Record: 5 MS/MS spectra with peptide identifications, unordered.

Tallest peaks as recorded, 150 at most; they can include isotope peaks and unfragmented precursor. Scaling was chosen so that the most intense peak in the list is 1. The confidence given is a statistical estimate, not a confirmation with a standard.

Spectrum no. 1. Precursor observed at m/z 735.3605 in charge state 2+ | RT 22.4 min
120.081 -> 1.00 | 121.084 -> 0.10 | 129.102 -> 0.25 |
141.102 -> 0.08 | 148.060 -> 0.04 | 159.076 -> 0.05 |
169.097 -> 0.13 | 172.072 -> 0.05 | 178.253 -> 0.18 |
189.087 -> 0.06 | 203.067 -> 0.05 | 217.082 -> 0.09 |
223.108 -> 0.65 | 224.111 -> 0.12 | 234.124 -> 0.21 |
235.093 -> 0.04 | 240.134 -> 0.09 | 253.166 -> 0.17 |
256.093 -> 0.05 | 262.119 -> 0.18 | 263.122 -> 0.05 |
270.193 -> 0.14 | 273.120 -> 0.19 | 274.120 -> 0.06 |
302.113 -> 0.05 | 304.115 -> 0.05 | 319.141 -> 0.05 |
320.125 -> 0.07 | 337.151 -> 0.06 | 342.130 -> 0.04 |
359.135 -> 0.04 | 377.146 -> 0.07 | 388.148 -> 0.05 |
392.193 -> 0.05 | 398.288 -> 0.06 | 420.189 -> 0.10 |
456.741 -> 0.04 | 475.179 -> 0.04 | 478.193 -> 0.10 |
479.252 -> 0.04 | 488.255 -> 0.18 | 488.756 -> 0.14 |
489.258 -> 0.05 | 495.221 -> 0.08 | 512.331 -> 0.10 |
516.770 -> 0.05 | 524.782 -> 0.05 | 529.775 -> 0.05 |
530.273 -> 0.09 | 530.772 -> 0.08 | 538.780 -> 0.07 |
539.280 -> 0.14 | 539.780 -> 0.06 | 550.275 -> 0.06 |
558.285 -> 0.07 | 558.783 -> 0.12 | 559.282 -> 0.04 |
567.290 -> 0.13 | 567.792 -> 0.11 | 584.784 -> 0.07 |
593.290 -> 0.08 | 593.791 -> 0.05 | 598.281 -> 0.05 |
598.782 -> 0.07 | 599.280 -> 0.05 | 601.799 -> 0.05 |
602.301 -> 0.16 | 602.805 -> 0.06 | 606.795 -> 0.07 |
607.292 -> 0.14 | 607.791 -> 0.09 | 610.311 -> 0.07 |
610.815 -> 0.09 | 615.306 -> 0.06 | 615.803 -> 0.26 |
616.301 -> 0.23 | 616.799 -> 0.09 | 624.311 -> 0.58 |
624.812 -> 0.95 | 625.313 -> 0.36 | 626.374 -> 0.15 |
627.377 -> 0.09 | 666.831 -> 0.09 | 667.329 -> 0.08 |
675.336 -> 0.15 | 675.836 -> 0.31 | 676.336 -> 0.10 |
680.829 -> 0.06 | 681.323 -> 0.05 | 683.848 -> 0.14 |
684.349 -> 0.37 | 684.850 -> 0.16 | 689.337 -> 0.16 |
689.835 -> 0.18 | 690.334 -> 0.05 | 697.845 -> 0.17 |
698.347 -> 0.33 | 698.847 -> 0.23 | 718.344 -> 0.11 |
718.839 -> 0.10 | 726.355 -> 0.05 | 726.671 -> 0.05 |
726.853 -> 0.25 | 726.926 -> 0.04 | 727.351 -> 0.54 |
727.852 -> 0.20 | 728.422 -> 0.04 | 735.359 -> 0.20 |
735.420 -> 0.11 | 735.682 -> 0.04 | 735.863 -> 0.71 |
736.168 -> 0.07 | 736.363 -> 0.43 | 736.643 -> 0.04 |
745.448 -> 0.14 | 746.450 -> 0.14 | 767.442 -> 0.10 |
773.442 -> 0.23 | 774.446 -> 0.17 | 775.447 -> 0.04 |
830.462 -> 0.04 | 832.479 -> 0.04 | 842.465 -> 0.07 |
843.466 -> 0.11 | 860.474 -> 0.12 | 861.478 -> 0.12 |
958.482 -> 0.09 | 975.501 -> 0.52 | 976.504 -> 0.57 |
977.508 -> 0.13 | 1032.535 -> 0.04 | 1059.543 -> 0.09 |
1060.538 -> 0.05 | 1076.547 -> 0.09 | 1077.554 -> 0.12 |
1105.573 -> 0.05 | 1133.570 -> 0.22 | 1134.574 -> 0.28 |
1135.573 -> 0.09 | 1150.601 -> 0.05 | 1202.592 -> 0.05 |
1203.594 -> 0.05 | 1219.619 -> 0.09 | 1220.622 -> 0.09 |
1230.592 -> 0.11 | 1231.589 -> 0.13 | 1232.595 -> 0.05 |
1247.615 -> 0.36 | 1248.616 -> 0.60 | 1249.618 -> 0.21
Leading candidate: LRKNNFSDTGNFG 99%
Elemental formula: C63H96N20O21 | Error: +0.4 ppm | From protein: Large ribosomal subunit protein uL5 (RPL11, P62913) | Residues: 94-106
Matched peaks: 120.08: immonium F | 121.08: immonium F isotope | 159.08: int. TG | 172.07: int. GN | 189.09: int. DT-28 | 203.07: int. SD | 217.08: int. DT | 223.11: y2 | 224.11: y2 isotope | 234.12: int. NF-28 | 253.17: b2-17 | 262.12: int. NF | 263.12: int. NF isotope | 270.19: b2 | 273.12: int. TGN | 304.12: int. SDT | 319.14: y3-18 | 320.13: y3-17 | 337.15: y3 | 377.15: y4-17 | 388.15: int. DTGN | 398.29: b3 | 420.19: int. TGNF | 478.19: y5-17 | 479.25: b8-18(2+) | 488.26: b8(2+) | 488.76: b8(2+) isotope | 489.26: b8(2+) 2nd isotope | 495.22: y5 | 512.33: b4 | 529.78: b9-18(2+) | 538.78: b9(2+) | 558.29: b10-18(2+) | 567.29: b10(2+) | 567.79: b10(2+) isotope | 615.31: b11-18(2+) | 615.80: b11-17(2+) | 616.30: b11-17(2+) isotope | 616.80: b11-17(2+) 2nd isotope | 624.31: b11(2+) | 626.37: b5 | 627.38: b5 isotope | 689.34: b12-17(2+) | 689.84: b12-17(2+) isotope | 690.33: b12-17(2+) 2nd isotope | 697.85: b12(2+) | 726.36: prec-18(2+) | 726.85: prec-17(2+) | 735.36: prec(2+) | 745.45: a6 | 773.44: b6 | 774.45: b6 isotope | 775.45: b6 2nd isotope | 832.48: a7 | 842.47: b7-18 | 860.47: b7 | 861.48: b7 isotope | 958.48: b8-17 | 975.50: b8 | 976.50: b8 isotope | 977.51: b8 2nd isotope | 1076.55: b9 | 1077.55: b9 isotope | 1105.57: a10 | 1133.57: b10 | 1134.57: b10 isotope | 1135.57: b10 2nd isotope | 1219.62: a11 | 1220.62: a11 isotope | 1230.59: b11-17 | 1231.59: b11-17 isotope | 1232.60: b11-17 2nd isotope | 1247.62: b11

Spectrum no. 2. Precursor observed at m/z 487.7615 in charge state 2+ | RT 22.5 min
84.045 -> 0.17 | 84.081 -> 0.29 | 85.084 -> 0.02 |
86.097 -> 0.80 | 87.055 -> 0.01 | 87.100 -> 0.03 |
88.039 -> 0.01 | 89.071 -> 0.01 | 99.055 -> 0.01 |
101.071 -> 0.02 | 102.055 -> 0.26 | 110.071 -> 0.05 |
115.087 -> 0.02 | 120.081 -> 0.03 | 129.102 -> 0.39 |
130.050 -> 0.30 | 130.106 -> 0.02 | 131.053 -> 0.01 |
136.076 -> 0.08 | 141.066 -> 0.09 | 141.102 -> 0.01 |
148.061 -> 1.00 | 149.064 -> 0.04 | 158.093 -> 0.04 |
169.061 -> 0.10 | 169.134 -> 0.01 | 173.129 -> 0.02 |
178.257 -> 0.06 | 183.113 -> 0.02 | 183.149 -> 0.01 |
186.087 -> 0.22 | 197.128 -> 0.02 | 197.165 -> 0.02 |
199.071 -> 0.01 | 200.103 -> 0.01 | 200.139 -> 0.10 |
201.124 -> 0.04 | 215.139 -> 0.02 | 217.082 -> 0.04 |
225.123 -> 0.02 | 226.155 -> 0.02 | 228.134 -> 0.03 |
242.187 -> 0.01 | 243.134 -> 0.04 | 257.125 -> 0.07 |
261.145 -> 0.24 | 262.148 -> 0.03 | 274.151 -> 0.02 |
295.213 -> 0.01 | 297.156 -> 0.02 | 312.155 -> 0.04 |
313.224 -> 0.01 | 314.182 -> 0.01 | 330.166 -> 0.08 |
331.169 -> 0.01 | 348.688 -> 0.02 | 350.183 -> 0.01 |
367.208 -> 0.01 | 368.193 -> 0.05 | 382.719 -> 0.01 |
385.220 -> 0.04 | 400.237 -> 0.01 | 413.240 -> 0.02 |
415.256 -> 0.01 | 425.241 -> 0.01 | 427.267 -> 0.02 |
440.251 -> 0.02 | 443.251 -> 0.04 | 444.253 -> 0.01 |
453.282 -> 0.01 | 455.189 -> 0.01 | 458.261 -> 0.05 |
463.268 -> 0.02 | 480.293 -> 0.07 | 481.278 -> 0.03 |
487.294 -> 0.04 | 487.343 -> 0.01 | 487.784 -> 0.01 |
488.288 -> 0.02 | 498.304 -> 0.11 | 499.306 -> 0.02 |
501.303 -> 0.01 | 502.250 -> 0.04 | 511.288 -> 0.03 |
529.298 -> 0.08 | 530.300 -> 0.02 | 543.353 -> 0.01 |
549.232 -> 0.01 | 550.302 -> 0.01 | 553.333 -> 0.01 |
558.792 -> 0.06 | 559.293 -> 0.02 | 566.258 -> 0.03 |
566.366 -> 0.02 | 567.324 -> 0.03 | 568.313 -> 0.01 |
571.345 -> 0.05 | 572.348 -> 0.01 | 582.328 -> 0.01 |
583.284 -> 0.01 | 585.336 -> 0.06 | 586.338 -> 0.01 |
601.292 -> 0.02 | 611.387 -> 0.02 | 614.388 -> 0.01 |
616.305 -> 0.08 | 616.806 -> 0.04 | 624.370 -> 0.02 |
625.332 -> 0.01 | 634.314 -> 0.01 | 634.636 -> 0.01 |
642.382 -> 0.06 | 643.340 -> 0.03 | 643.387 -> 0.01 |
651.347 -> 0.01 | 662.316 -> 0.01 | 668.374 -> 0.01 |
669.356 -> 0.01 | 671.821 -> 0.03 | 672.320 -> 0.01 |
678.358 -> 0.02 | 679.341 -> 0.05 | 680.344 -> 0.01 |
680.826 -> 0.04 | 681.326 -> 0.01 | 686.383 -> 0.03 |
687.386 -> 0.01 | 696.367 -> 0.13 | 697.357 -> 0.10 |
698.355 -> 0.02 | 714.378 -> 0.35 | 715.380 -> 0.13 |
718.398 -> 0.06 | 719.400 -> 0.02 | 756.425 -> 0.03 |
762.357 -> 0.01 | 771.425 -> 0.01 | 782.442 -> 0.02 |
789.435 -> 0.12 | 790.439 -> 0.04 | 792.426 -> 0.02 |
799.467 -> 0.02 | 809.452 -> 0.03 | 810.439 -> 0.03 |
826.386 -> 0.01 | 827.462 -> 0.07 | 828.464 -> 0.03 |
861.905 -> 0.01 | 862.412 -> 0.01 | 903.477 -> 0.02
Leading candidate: ANAKLSELE 99%
Elemental formula: C41H71N11O16 | Error: +0.4 ppm | From protein: Keratin, type II cytoskeletal 8 (KRT8, P05787) | Residues: 349-357
Matched peaks: 84.05: immonium E-18 | 84.08: immonium K-17 | 85.08: immonium K-17 isotope | 86.10: immonium L/I | 87.06: immonium N | 87.10: immonium L/I isotope | 102.06: immonium E | 130.05: y1-18 | 131.05: y1-18 isotope | 148.06: y1 | 149.06: y1 isotope | 158.09: a2 | 169.06: b2-17 | 173.13: int. LS-28 | 183.11: int. LS-18 | 186.09: b2 | 199.07: int. SE-18 | 200.14: int. AK | 201.12: int. LS | 217.08: int. SE | 242.19: int. KL | 243.13: y2-18 | 257.13: b3 | 261.15: y2 | 262.15: y2 isotope | 312.16: int. LSE-18 | 313.22: int. AKL | 314.18: int. NAK | 330.17: int. LSE | 331.17: int. LSE isotope | 348.69: b7-18(2+) | 367.21: b4-18 | 368.19: b4-17 | 385.22: b4 | 427.27: int. NAKL | 443.25: int. LSEL | 444.25: int. LSEL isotope | 458.26: int. KLSE | 480.29: b5-18 | 481.28: b5-17 | 498.30: b5 | 499.31: b5 isotope | 567.32: b6-18 | 568.31: b6-17 | 585.34: b6 | 586.34: b6 isotope | 686.38: a7 | 687.39: a7 isotope | 696.37: b7-18 | 697.36: b7-17 | 698.36: b7-17 isotope | 714.38: b7 | 715.38: b7 isotope | 718.40: y6 | 719.40: y6 isotope | 771.43: y7-18 | 789.44: y7 | 790.44: y7 isotope | 799.47: a8 | 809.45: b8-18 | 810.44: b8-17 | 827.46: b8 | 828.46: b8 isotope | 903.48: y8

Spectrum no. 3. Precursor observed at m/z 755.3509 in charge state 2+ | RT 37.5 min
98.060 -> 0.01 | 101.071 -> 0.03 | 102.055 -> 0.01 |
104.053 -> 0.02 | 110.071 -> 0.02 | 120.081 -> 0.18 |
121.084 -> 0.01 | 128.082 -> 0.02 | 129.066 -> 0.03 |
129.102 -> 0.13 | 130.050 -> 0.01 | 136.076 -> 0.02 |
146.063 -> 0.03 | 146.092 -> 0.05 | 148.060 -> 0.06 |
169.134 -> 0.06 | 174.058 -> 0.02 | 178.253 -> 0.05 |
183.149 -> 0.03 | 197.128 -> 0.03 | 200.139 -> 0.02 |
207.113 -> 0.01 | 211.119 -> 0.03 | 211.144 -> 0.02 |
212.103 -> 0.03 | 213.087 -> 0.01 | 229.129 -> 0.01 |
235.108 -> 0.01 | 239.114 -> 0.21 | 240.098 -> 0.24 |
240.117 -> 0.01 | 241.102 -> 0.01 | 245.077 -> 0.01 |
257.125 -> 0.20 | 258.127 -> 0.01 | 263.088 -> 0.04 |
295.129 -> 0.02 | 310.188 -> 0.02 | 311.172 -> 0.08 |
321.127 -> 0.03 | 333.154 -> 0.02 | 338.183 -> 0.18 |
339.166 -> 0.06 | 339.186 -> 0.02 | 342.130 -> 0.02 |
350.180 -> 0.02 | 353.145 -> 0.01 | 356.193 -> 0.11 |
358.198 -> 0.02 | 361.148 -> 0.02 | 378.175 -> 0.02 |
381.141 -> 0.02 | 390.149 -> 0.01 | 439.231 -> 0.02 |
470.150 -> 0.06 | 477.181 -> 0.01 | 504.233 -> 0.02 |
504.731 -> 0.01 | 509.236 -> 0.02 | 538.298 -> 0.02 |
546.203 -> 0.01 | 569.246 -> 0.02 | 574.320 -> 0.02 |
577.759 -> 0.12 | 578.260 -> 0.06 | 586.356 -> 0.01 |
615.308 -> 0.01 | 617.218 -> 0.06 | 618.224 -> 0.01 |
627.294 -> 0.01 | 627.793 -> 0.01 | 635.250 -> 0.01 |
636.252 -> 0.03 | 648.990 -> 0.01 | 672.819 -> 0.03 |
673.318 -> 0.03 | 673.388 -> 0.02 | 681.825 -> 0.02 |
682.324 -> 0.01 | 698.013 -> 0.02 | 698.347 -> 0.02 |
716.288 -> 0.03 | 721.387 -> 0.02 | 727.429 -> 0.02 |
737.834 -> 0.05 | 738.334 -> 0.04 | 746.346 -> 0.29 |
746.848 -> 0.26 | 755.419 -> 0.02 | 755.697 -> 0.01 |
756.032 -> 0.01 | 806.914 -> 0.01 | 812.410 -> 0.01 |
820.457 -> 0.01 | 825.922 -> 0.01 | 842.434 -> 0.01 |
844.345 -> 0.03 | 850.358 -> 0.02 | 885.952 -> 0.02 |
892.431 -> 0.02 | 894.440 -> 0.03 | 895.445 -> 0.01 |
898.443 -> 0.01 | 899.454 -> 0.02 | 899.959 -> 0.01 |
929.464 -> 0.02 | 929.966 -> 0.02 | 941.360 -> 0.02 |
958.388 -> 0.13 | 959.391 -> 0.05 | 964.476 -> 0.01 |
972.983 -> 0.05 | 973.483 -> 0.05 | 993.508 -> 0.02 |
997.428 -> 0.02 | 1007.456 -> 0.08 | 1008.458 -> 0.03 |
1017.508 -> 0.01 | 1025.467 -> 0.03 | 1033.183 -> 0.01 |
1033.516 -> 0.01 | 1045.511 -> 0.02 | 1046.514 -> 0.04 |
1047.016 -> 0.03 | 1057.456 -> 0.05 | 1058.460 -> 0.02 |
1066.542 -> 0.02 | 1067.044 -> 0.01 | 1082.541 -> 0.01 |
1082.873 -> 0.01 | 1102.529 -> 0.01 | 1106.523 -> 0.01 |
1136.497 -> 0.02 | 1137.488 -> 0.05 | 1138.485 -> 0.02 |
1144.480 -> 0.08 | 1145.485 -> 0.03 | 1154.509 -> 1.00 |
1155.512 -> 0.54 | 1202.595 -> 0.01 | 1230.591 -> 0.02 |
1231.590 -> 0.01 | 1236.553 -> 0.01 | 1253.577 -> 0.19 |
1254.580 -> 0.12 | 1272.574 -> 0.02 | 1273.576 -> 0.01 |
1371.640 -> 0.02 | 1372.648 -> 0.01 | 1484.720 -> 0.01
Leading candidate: QQVPVNQVFGQDE + a sodium ion in place of a proton (+21.982 Da) (site open) 90%
From protein: Large ribosomal subunit protein uL3 (RPL3, P39023) | Residues: 203-215
Matched peaks: 101.07: a1 | 102.06: immonium E | 120.08: immonium F | 121.08: immonium F isotope | 130.05: y1-18 | 148.06: y1 | 169.13: int. VP-28 | 197.13: int. VP | 229.13: a2 | 239.11: b2-18 | 240.10: b2-17 | 240.12: b2-18 isotope | 241.10: b2-17 isotope | 257.13: b2 | 258.13: b2 isotope | 311.17: int. PVN | 333.15: int. FGQ | 338.18: b3-18 | 339.17: b3-17 | 339.19: b3-18 isotope | 356.19: b3 | 439.23: int. PVNQ | 470.15: y4 | 538.30: int. PVNQV | 617.22: y5 | 618.22: y5 isotope | 716.29: y6 | 746.35: prec-18(2+) | 746.85: prec-18(2+) isotope | 844.35: y7 | 941.36: y8-17 | 958.39: y8 | 959.39: y8 isotope | 1057.46: y9 | 1058.46: y9 isotope | 1136.50: y10-18 | 1137.49: y10-17 | 1138.49: y10-17 isotope | 1154.51: y10 | 1155.51: y10 isotope | 1236.55: y11-17 | 1253.58: y11 | 1254.58: y11 isotope

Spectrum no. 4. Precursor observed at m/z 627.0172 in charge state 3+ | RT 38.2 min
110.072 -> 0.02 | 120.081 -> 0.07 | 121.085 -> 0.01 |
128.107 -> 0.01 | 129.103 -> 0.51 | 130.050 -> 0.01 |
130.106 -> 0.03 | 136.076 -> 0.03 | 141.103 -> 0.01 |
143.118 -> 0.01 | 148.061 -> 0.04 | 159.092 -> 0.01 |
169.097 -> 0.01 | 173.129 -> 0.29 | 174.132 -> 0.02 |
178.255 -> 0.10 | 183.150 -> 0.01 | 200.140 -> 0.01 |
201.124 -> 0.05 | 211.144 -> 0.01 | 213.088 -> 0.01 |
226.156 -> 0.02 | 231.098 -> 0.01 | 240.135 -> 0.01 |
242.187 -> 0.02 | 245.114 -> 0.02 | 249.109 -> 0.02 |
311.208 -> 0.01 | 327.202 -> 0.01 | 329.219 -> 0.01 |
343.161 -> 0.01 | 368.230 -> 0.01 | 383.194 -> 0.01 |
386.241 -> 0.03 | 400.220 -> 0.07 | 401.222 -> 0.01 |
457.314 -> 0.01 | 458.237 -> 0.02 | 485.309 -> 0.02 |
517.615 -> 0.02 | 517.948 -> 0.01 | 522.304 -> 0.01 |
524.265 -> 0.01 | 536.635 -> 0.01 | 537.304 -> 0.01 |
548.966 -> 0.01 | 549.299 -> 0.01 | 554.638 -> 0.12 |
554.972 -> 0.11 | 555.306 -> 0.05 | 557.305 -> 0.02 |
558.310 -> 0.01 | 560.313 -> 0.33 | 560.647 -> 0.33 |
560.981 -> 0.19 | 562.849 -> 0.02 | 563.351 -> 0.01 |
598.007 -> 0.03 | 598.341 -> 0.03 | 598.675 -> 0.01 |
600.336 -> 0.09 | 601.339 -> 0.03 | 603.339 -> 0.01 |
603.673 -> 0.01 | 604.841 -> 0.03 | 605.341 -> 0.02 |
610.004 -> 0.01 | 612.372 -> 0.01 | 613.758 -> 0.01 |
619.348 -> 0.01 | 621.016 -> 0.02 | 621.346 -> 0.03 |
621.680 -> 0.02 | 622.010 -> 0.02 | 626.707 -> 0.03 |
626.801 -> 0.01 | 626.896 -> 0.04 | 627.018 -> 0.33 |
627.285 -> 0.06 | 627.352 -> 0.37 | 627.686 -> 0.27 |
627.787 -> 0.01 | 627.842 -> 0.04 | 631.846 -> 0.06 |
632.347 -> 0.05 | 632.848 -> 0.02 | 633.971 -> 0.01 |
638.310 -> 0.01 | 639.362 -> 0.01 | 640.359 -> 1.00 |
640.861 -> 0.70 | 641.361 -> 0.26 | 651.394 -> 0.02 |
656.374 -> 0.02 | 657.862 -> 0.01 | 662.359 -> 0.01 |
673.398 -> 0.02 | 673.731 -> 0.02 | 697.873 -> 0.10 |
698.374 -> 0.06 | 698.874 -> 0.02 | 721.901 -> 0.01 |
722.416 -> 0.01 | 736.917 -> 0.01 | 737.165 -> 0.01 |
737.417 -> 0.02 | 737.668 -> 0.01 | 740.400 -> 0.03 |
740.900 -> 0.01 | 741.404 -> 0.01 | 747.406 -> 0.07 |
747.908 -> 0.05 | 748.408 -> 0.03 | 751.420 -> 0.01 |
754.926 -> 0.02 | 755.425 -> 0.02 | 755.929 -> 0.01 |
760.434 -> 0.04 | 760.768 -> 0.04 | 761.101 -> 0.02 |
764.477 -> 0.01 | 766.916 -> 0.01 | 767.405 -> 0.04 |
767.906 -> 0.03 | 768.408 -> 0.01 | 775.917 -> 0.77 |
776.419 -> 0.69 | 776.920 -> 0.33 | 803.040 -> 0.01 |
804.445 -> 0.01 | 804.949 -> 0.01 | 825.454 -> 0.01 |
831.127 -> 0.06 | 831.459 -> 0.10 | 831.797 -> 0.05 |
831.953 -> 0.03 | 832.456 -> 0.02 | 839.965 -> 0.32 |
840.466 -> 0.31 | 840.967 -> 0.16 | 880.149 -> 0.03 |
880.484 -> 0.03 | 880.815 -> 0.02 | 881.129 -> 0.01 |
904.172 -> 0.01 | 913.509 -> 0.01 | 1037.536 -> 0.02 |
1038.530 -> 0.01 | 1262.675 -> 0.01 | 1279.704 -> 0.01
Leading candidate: SLKGVDPKFLRNMRFA 90%
Elemental formula: C85H139N25O21S | Error: -0.0 ppm | From protein: Large ribosomal subunit protein eL29 (RPL29, P47914) | Residues: 31-46
Matched peaks: 120.08: immonium F | 121.09: immonium F isotope | 173.13: a2 | 174.13: a2 isotope | 201.12: b2 | 213.09: int. DP | 226.16: int. PK | 242.19: int. LK | 311.21: b3-18 | 329.22: b3 | 368.23: b4-18 | 386.24: b4 | 400.22: int. KGVD | 401.22: int. KGVD isotope | 457.31: a5 | 485.31: b5 | 517.62: y13(3+) | 517.95: y13(3+) isotope | 524.27: y4 | 560.31: y14(3+) | 560.65: y14(3+) isotope | 560.98: y14(3+) 2nd isotope | 598.01: y15(3+) | 598.34: y15(3+) isotope | 598.68: y15(3+) 2nd isotope | 600.34: b6 | 601.34: b6 isotope | 612.37: b11-18(2+) | 621.02: prec-18(3+) | 621.35: prec-17(3+) | 621.68: prec-17(3+) isotope | 622.01: prec-17(3+) 2nd isotope | 627.02: prec(3+) | 627.35: prec(3+) isotope | 627.69: prec(3+) 2nd isotope | 631.85: y10-17(2+) | 632.35: y10-17(2+) isotope | 632.85: y10-17(2+) 2nd isotope | 638.31: y5 | 640.36: y10(2+) | 640.86: y10(2+) isotope | 641.36: y10(2+) 2nd isotope | 697.87: y11(2+) | 698.37: y11(2+) isotope | 698.87: y11(2+) 2nd isotope | 747.41: y12(2+) | 747.91: y12(2+) isotope | 748.41: y12(2+) 2nd isotope | 766.92: y13-18(2+) | 767.41: y13-17(2+) | 767.91: y13-17(2+) isotope | 768.41: y13-17(2+) 2nd isotope | 775.92: y13(2+) | 776.42: y13(2+) isotope | 776.92: y13(2+) 2nd isotope | 839.97: y14(2+) | 840.47: y14(2+) isotope | 840.97: y14(2+) 2nd isotope | 1037.54: y8-17 | 1038.53: y8-17 isotope | 1262.68: y10-17 | 1279.70: y10

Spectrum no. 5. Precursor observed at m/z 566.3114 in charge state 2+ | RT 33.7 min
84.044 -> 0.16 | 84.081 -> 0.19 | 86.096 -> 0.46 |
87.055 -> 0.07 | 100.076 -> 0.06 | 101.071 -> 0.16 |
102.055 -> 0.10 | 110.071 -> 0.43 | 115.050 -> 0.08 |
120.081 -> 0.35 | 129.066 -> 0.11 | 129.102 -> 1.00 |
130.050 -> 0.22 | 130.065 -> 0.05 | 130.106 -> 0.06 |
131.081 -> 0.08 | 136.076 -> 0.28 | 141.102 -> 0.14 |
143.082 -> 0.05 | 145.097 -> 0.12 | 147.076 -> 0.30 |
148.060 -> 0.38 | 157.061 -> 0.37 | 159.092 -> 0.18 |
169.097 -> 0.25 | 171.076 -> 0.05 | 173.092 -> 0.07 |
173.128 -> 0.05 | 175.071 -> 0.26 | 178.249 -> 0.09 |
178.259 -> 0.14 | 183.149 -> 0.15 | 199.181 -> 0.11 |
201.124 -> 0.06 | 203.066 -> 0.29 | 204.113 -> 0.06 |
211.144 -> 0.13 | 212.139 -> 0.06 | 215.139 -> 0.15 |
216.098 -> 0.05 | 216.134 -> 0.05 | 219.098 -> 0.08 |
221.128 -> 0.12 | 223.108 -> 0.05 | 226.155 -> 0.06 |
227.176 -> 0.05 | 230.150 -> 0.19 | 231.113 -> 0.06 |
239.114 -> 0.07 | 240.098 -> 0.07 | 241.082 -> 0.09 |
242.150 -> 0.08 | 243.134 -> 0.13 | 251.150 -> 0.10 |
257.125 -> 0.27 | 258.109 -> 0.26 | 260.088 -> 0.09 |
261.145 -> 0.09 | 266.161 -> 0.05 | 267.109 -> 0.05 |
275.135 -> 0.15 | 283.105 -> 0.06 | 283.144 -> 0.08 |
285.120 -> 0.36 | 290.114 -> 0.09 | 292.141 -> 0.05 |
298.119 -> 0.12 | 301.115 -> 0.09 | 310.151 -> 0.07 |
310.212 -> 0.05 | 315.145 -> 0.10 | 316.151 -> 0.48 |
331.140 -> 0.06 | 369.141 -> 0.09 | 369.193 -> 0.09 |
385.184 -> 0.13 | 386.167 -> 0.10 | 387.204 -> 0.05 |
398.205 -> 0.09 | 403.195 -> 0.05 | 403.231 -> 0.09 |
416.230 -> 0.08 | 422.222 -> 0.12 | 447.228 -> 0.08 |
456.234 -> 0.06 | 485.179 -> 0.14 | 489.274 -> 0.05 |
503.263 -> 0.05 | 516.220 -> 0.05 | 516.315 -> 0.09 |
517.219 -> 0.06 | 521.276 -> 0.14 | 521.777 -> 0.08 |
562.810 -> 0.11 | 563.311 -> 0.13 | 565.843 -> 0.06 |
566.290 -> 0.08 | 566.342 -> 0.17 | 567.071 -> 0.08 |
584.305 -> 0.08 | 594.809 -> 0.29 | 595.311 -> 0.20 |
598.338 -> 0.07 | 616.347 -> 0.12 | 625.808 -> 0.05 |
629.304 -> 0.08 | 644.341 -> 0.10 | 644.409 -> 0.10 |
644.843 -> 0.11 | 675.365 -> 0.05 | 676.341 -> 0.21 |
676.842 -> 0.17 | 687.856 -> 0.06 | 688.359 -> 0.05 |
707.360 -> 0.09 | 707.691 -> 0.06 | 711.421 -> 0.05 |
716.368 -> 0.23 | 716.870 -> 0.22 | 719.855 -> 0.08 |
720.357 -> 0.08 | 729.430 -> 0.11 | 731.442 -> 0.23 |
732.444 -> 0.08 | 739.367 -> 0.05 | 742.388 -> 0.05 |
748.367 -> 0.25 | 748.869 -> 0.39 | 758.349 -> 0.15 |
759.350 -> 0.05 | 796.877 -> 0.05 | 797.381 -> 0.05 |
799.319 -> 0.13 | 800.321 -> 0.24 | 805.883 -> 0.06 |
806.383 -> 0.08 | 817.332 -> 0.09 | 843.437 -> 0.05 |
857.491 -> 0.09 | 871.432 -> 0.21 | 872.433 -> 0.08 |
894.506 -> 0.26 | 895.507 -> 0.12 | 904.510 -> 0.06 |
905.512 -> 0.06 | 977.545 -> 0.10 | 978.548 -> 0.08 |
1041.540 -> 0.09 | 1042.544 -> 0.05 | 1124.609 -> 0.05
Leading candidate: TKWSLLQQQ 90%
Elemental formula: C51H82N14O15 | Error: -0.1 ppm | From protein: Keratin, type II cytoskeletal 8 (KRT8, P05787) | Residues: 121-129
Matched peaks: 84.04: immonium Q-17 | 84.08: immonium K-17 | 86.10: immonium L/I | 101.07: immonium Q | 129.07: y1-18 | 130.05: y1-17 | 147.08: y1 | 159.09: immonium W | 212.14: b2-18 | 230.15: b2 | 257.13: y2-18 | 258.11: y2-17 | 275.14: y2 | 385.18: y3-18 | 386.17: y3-17 | 403.20: y3 | 416.23: b3 | 503.26: b4 | 598.34: b5-18 | 616.35: b5 | 711.42: b6-18 | 729.43: b6 | 857.49: b7

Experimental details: The biological source of the sample is Homo sapiens. Conditions of this sample: material: cell lysate affinity pull-down; extract: anti-HA pull-down. Proteins were digested with Glu-C. The mass spectrometer used was Orbitrap Fusion Lumos, with HCD as the fragmentation method.